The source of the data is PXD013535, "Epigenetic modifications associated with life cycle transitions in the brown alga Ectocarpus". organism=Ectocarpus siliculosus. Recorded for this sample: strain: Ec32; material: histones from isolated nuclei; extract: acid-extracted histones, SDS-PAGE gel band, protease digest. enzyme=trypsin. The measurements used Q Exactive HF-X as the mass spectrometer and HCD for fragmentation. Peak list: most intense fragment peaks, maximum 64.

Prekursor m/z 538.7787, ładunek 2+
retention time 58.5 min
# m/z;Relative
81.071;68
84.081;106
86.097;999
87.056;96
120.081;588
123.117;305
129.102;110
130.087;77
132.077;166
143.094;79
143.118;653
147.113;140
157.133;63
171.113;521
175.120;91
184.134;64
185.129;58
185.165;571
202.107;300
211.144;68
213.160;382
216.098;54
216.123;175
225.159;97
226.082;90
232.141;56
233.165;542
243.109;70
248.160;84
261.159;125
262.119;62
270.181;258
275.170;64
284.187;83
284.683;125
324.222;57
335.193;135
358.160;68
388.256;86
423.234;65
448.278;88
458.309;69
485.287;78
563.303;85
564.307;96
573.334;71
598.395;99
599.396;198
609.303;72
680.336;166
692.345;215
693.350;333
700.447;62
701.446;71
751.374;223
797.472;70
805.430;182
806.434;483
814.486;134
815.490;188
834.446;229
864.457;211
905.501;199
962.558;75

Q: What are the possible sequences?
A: NQGGFDLLGR (firm)

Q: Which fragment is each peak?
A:
175.120: y1
232.141: y2
458.309: y4
573.334: y5
834.446: y8
243.109: b2
226.082: b2-NH3
87.056: a1
262.119: internal GGF
86.097: L/I immonium
120.081: F immonium
Likely co-fragmented peptide: GLVLEDLSTK [z=2] - y1 147.113, b2 171.113, y2 248.160, b3 270.181, y3 335.193, y4 448.278, y5 563.303, y6 692.345, y7 805.430